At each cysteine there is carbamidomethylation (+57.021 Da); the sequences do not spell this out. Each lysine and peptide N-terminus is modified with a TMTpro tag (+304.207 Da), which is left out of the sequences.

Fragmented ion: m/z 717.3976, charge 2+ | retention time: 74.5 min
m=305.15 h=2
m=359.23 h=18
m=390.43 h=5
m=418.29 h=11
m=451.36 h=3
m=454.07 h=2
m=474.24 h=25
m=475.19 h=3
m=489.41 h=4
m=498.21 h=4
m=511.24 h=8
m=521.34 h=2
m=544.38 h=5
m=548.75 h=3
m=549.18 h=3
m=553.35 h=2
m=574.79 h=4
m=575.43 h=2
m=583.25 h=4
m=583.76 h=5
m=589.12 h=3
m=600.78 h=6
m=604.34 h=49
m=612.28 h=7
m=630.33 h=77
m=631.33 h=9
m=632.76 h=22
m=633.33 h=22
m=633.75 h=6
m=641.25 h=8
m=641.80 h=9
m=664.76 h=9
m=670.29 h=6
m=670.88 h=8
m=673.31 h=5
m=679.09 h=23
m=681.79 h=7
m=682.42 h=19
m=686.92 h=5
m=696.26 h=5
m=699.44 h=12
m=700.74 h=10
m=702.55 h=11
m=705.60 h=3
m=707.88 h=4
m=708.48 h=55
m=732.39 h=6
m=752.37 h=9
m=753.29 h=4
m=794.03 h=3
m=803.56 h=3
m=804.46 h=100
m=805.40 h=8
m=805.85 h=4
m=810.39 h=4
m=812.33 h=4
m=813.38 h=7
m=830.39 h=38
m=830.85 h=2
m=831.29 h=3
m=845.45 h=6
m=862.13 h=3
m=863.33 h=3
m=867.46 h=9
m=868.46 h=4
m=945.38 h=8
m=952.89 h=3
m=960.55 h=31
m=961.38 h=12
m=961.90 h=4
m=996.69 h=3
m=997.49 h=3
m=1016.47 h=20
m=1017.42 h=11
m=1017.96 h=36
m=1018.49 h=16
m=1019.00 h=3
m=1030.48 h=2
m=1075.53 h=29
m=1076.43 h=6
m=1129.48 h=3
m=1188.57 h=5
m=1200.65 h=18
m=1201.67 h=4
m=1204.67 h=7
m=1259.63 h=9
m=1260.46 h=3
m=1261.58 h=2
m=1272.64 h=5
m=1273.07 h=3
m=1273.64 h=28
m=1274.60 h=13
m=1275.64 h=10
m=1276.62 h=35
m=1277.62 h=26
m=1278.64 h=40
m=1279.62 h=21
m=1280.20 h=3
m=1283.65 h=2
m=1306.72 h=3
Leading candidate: LADQLDDLAR - very high, 99%
Mods: only the fixed ones; Elemental formula: C55[13C]7H105N15[15N]2O21; Matched intensity: 31%; Bond coverage: 9 of 9; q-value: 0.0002; Neutral mass: 1432.781 Da
Fragment matches: 708.48: p-H2O 2+ | 604.34: b3 | 830.39: y7 | 960.55: b6 | 1075.53: b7 | 474.24: y4 | 1016.47: y9 | 359.23: y3 | 961.38: b6 iso1 | 1017.42: y9 iso1 | 418.29: b1 | 1259.63: b9 | 945.38: y8 | 813.38: y7-NH3 | 732.39: b4 | 845.45: b5 | 1076.43: b7 iso1 | 1188.57: b8 | 812.33: y7-H2O | 489.41: b2 | 1260.46: b9 iso1 | 475.19: y4 iso1

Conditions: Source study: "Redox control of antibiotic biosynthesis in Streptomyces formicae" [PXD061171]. Species: Streptomyces formicae. Digest: trypsin. Acquired on Orbitrap Eclipse with CID. MS2 resolution: low (0.5 m/z tolerance).